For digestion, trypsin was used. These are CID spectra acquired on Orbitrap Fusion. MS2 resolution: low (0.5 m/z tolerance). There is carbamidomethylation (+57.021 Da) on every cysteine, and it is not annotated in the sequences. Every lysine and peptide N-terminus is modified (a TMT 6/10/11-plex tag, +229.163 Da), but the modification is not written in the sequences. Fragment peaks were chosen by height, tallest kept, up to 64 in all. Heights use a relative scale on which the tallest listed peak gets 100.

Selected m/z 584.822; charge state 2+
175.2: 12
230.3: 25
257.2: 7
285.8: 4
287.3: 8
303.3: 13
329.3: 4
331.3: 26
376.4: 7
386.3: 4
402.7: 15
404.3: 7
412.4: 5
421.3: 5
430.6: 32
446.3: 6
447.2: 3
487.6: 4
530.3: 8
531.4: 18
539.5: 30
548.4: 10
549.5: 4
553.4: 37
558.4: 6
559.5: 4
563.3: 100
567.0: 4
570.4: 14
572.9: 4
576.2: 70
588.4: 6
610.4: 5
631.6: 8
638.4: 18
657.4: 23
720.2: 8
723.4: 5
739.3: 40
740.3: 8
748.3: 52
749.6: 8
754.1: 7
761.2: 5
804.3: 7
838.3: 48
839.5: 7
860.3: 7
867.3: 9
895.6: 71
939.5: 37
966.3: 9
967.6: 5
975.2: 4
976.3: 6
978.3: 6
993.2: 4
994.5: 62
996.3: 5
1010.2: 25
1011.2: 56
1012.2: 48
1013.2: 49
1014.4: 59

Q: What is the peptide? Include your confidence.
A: TVTGCFVR
Probability: 0.99

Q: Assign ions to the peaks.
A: 175.2 [y1+], 257.2 [y2-NH3+], 303.3 [a1+], 331.3 [b1+], 404.3 [y3-NH3+], 412.4 [b2-H2O+], 421.3 [y3+], 531.4 [b3+], 570.4 [b4-H2O+], 576.2 [parent-H2O++], 588.4 [b4+], 638.4 [y5+], 739.3 [y6+], 740.3 [y6+ iso1], 748.3 [b5+], 838.3 [y7+], 839.5 [y7+ iso1], 895.6 [b6+], 994.5 [b7+]

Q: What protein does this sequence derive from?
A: RNA polymerase-associated protein RTF1 homolog (RTF1, Q92541), residues 381 to 388.

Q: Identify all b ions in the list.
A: b1, b3, b4, b5, b6 and b7.